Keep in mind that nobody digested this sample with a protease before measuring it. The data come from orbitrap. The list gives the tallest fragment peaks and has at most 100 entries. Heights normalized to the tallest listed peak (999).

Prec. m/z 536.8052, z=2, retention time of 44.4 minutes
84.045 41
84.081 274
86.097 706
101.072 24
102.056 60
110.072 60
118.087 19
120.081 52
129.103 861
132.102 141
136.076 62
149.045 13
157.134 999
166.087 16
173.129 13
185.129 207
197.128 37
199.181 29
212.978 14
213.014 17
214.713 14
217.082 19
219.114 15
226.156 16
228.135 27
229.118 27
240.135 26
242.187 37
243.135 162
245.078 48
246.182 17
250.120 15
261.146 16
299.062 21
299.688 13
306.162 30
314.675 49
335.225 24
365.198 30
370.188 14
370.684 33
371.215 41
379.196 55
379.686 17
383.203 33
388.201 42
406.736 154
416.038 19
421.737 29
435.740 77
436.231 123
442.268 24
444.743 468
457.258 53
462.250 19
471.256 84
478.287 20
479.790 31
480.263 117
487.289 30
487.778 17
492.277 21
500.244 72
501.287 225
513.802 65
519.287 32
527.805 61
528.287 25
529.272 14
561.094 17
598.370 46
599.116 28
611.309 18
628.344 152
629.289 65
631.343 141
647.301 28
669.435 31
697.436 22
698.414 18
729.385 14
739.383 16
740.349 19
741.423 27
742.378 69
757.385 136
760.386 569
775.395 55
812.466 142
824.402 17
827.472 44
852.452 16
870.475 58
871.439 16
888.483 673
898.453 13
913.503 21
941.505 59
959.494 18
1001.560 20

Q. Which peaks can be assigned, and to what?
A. y1 +L 132.102, y2 +E 261.146, y5 +RVD 631.343, y6 +E 760.386, y7 +K 888.483, y7 2+ 444.743, y8 +L 1001.560, y8 2+ 501.287, b2 +AL 185.129, b4 +KE 442.268, b5 +R 598.370, b5 2+ 299.688, b6 +V 697.436, b7 +D 812.466, b7 2+ 406.736, b8 +E 941.505, b8 2+ 471.256, y2-H2O 243.135, y6-H2O 742.378, y7-H2O 870.475, y7-H2O 2+ 435.740, y7-NH3 2+ 436.231, y8-H2O 2+ 492.277, b8-H2O 2+ 462.250, a2 157.134, parent-H2O 2+ 527.805, parent-NH3 2+ 528.287, int. DE-CO 217.082, int. LK 242.187, int. DE 245.078, int. ERVD 500.244, E-H2O immonium 84.045, K-NH3 immonium 84.081, L/I immonium 86.097, E immonium 102.056

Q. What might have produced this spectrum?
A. ALKERVDEL (confidence 99%)

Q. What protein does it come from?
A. Dynactin subunit 1 (DCTN1, Q14203), residues 327 to 335.